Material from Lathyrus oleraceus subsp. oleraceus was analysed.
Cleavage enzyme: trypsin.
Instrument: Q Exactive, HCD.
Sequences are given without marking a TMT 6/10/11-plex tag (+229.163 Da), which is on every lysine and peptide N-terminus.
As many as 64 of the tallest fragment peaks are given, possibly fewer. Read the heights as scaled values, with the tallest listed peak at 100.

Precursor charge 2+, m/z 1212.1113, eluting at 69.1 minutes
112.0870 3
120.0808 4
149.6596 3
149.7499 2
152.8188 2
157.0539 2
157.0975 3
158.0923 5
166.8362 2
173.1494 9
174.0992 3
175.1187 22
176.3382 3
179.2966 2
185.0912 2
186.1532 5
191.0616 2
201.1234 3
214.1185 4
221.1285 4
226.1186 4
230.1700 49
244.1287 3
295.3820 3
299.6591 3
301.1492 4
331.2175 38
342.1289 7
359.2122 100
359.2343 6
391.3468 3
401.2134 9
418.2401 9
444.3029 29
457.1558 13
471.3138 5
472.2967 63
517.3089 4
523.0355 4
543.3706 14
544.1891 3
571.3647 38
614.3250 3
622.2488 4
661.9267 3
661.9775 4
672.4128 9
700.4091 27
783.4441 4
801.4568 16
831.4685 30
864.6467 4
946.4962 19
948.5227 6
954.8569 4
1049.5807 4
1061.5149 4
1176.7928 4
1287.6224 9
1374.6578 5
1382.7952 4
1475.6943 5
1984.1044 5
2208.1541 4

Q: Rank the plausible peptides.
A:
- EIVETFTSPEDDLSNVSGVR: 0.99

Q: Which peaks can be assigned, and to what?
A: 359.2122: b1, 472.2967: b2, 230.1700: intact tag, 331.2175: a1, 571.3647: b3, 831.4685: y8, 444.3029: a2, 700.4091: b4, 175.1187: y1, 946.4962: y9, 801.4568: b5, 543.3706: a3, 457.1558: int PEDD, 1287.6224: y12, 672.4128: a4, 418.2401: y4, 401.2134: y4-NH3, 342.1289: int PED, 948.5227: b6, 158.0923: y1-NH3, 1475.6943: y14, 1374.6578: y13, 517.3089: y5, 783.4441: b5-H2O, 1049.5807: b7, 1061.5149: y10, 214.1185: int NV, 301.1492: int SNV, 120.0808: imm F, 226.1186: int VSG-H2O, 614.3250: y6-NH3, 201.1234: int LS, 112.0870: imm R-NH3, 157.0975: int GV, 244.1287: int VSG, 185.0912: int SP

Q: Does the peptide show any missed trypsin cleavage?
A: Zero missed sites.

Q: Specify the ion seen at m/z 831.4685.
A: You are looking at y8 at m/z 831.4685, which corresponds to the last 8 residues (LSNVSGVR), charge 1+.

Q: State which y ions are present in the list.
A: y1, y4, y5, y8, y9, y10, y12, y13 and y14.

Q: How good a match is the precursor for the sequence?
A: By calculation the m/z is 1212.1106, which means an error of +0.6 ppm.